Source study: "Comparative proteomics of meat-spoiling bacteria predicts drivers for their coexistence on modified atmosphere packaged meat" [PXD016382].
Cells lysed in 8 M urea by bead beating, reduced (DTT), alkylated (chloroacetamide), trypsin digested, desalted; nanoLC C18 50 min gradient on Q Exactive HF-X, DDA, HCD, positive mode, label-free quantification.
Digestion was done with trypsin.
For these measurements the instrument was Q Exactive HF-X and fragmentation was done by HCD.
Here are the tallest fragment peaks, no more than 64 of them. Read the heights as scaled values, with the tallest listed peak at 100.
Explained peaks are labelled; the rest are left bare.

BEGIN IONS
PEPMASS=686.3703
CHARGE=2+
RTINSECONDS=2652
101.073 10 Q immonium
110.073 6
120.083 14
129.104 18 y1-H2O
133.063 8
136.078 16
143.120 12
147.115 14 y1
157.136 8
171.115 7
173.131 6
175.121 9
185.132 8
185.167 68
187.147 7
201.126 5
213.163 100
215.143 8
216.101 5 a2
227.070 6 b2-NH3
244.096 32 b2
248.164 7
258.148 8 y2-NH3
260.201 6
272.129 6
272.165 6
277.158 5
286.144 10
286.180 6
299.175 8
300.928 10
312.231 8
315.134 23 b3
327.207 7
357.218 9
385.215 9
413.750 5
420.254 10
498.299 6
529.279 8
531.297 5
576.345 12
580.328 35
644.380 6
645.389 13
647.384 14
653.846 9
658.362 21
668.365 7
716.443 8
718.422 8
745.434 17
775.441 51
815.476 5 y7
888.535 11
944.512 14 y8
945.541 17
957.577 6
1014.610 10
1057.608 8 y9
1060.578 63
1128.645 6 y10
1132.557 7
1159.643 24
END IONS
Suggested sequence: DQAIEDIQAIQK
Posterior probability: 85%
Could also be: none
Calculated monoisotopic mass: 1370.7042 Da
Precursor mass error: +15.9 ppm
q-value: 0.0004
Precursor neutral mass: 1370.726 Da
Peptide ends: one end was not made by the enzyme
Order taken from the database: D1-Q2, D6-Q11